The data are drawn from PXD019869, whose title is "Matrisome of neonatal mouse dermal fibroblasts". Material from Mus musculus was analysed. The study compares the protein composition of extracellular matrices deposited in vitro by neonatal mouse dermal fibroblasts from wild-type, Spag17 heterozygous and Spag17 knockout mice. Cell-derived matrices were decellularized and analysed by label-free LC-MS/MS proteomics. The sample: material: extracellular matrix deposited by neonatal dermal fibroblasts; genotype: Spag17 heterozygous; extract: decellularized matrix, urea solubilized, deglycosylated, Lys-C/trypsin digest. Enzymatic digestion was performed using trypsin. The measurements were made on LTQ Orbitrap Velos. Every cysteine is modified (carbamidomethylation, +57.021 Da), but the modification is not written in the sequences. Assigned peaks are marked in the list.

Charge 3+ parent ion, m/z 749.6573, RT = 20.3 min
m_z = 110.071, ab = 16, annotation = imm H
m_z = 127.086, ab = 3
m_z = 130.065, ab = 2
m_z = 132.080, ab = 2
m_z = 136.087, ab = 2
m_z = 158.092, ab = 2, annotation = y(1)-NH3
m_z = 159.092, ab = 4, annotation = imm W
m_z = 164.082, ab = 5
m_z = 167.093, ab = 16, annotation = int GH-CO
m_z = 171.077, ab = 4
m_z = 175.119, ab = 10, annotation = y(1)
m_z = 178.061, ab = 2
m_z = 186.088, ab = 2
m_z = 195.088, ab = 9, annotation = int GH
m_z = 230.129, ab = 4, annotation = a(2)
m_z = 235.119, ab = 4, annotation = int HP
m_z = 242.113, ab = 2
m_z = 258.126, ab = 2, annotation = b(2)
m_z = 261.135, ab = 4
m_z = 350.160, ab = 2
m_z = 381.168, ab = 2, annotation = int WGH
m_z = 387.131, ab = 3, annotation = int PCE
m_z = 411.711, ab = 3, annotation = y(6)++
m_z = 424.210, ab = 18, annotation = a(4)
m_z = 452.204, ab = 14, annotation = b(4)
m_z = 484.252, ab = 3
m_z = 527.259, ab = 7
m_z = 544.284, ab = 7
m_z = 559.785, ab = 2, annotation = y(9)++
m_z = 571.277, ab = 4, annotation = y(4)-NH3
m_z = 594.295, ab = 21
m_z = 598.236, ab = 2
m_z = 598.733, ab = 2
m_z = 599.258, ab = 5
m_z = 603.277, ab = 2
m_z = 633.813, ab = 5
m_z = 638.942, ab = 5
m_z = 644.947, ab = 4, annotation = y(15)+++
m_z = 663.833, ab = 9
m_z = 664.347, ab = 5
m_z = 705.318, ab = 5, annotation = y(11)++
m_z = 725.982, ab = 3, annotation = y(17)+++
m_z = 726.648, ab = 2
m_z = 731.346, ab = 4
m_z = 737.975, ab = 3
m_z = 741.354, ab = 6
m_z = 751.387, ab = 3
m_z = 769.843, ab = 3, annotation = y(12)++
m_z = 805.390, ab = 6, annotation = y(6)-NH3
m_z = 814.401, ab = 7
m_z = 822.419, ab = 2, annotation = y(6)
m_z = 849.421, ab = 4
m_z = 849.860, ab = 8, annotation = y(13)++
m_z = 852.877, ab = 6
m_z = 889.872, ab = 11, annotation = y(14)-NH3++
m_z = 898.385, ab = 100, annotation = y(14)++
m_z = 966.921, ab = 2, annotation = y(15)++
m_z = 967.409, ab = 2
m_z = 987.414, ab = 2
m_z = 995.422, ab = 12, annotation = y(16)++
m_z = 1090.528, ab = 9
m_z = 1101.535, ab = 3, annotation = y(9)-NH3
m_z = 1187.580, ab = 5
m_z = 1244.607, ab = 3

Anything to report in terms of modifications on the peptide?
No, there is none to report.

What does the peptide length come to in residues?
Peptide length = 18 residues.

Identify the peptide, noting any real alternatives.
AWGHPCEMCPAQPHPCRR
How sure: high